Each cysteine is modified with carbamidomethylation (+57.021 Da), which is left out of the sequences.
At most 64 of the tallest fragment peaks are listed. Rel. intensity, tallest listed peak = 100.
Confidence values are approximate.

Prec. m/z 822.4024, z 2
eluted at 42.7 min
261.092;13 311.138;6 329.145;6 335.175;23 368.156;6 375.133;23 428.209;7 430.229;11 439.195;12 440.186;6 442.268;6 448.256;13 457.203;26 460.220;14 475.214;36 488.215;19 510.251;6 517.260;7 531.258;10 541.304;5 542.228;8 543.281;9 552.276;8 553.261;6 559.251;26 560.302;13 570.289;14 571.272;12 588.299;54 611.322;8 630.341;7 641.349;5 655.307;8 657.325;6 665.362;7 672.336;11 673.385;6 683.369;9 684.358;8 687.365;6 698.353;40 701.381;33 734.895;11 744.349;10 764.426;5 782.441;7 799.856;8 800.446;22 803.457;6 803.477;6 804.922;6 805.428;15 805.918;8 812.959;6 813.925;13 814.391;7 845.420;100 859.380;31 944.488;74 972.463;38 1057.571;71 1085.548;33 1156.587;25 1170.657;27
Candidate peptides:
1. MENLALIDSFSEFK [confident]
Modified residues: none
Formula: C74H114N16O24S
Theoretical neutral mass: 1642.7913 Da
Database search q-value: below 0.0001
Protein match: Transcription termination/antitermination protein NusA (nusA, A0A444VV84)
Precursor neutral mass: 1642.790 Da
Residues the ladder does not order: M1-E2, S11-K14
Annotated peaks: 510.25 is y4, 657.33 is y5, 744.35 is y6, 859.38 is y7, 972.46 is y8, 1085.55 is y9, 543.28 is y9++, 1156.59 is y10, 261.09 is b2, 375.13 is b3, 488.22 is b4, 559.25 is b5, 672.34 is b6, 570.29 is y10-NH3++, 542.23 is b5-NH3, 655.31 is b6-NH3, 460.22 is a4, 531.26 is a5, 428.21 is internal-ENLA

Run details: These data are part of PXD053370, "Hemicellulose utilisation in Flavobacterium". The sample is from Flavobacterium sp. F52. Conditions of this sample: material: whole cells; medium: minimal A medium with glucose. Enzyme used for proteolysis: trypsin. Recorded on Orbitrap Fusion.